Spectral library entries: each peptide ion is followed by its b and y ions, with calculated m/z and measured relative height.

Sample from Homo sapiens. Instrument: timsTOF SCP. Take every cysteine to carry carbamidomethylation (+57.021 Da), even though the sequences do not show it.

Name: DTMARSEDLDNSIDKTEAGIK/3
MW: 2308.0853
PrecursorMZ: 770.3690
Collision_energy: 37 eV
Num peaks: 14
348.122 33 b3
388.255 57 y4
453.685 18 b8++
531.295 100 y10++
575.261 29 b5
588.317 45 y11++
618.346 66 y6
624.762 15 b11++
861.468 71 y8
974.552 68 y9
1025.455 54 b19++
1081.997 37 b20++
1097.536 34 y20++
1134.473 42 b10

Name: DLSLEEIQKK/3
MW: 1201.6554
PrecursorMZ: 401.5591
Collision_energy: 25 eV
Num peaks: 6
387.721 100 y6++
403.266 55 y3
487.779 58 y8++
516.350 15 y4
645.393 64 y5
774.436 71 y6

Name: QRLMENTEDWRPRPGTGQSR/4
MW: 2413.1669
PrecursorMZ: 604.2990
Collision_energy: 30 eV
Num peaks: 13
285.167 44 b2
329.671 88 b5++
398.251 50 b3
447.231 30 y4
478.257 100 y9++
529.292 56 b4
548.279 12 y5
559.251 85 b9++
605.300 92 y6
658.334 48 b5
702.353 39 y7
1002.467 27 b8
1117.494 9 b9

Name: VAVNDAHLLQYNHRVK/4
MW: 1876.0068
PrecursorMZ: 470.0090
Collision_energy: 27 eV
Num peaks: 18
402.282 33 y3
408.727 18 y6++
472.757 53 y7++
529.299 46 y8++
531.291 50 b10++
539.341 49 y4
612.822 41 b11++
653.384 26 y5
654.370 100 y10++
689.889 38 y11++
738.373 35 b13++
747.402 40 y12++
804.424 44 y13++
816.424 33 b14++
816.448 39 y6
853.958 51 y14++
944.506 11 y7
1057.590 17 y8

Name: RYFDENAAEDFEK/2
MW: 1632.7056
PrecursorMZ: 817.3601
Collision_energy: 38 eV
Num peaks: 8
423.224 76 y3
538.251 51 y4
582.267 61 b4
667.293 87 y5
738.330 86 y6
809.368 100 y7
896.390 56 b7
967.427 76 b8

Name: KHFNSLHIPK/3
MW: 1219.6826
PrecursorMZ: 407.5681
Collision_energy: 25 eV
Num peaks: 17
244.166 100 y2
247.658 65 y4++
266.161 26 b2
307.656 85 b5++
357.250 62 y3
404.737 51 y7++
432.727 76 b7++
478.272 57 y8++
494.309 24 y4
546.801 79 y9++
607.393 36 y5
614.305 37 b5
694.425 28 y6
727.389 35 b6
808.468 39 y7
864.448 32 b7
955.536 42 y8